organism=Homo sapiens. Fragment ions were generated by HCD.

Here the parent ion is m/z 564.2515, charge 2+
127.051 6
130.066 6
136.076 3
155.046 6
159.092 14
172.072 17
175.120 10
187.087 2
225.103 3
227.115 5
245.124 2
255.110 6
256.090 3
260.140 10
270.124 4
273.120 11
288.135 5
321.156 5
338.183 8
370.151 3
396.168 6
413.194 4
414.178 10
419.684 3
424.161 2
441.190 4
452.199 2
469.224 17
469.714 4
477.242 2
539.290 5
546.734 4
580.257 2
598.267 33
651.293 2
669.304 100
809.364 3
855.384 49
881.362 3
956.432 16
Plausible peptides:
1. GNTWAEMYR	0.99
Modifications: none
Precursor mass error: +1.7 ppm
Protein: Aldo-keto reductase family 7 member A3 (AKR7A3, O95154)
Order not fixed by the main ion series: G1-N2
Fragment annotation: 136.076 -> imm. Y, 155.046 -> b2-NH3, 159.092 -> imm. W, 172.072 -> b2, 175.120 -> y1, 245.124 -> a3, 255.110 -> b3-H2O, 256.090 -> b3-NH3, 260.140 -> int. TW-CO, 270.124 -> int. TW-H2O, 273.120 -> b3, 288.135 -> int. TW, 321.156 -> y2-NH3, 338.183 -> y2, 419.684 -> y6-NH3²⁺, 441.190 -> b4-H2O, 452.199 -> y3-NH3, 469.224 -> y3, 469.714 -> y7-H2O²⁺, 580.257 -> y4-H2O, 598.267 -> y4, 651.293 -> y5-H2O, 669.304 -> y5, 855.384 -> y6, 956.432 -> y7